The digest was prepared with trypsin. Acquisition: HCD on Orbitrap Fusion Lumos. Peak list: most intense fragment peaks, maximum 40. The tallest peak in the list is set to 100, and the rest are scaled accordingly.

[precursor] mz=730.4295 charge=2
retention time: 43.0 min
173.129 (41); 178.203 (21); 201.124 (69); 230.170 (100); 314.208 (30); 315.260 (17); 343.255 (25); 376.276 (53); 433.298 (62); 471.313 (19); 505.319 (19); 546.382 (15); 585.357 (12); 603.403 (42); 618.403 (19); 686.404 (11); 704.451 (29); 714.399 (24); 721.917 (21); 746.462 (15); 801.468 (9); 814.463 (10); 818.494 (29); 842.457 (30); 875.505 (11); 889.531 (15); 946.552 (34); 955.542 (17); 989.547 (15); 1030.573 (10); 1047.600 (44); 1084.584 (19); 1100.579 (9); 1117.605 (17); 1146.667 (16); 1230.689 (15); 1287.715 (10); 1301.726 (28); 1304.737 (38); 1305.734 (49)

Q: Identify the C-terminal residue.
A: K (lysine).

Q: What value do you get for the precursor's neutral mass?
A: Take the m/z, subtract 1.00728, multiply what remains by 2, and you get 1458.844 Da.

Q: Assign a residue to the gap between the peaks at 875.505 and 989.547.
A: They sit 114.042 apart, and that matches asparagine (N) (residue mass 114.043).

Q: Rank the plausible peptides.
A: [TMT6plex]-LQNEQLEK[TMT6plex] (confidence 99%)

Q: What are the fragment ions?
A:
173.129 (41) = ?; 178.203 (21) = ?; 201.124 (69) = ?; 230.170 (100) = whole tag; 314.208 (30) = ?; 315.260 (17) = a1; 343.255 (25) = b1; 376.276 (53) = y1; 433.298 (62) = ?; 471.313 (19) = b2; 505.319 (19) = y2; 546.382 (15) = ?; 585.357 (12) = b3; 603.403 (42) = ?; 618.403 (19) = y3; 686.404 (11) = a4; 704.451 (29) = ?; 714.399 (24) = b4; 721.917 (21) = precursor-NH3^2; 746.462 (15) = y4; 801.468 (9) = ?; 814.463 (10) = a5; 818.494 (29) = ?; 842.457 (30) = b5; 875.505 (11) = y5; 889.531 (15) = ?; 946.552 (34) = ?; 955.542 (17) = b6; 989.547 (15) = y6; 1030.573 (10) = ?; 1047.600 (44) = ?; 1084.584 (19) = b7; 1100.579 (9) = y7-NH3; 1117.605 (17) = y7; 1146.667 (16) = ?; 1230.689 (15) = ?; 1287.715 (10) = ?; 1301.726 (28) = ?; 1304.737 (38) = ?; 1305.734 (49) = ?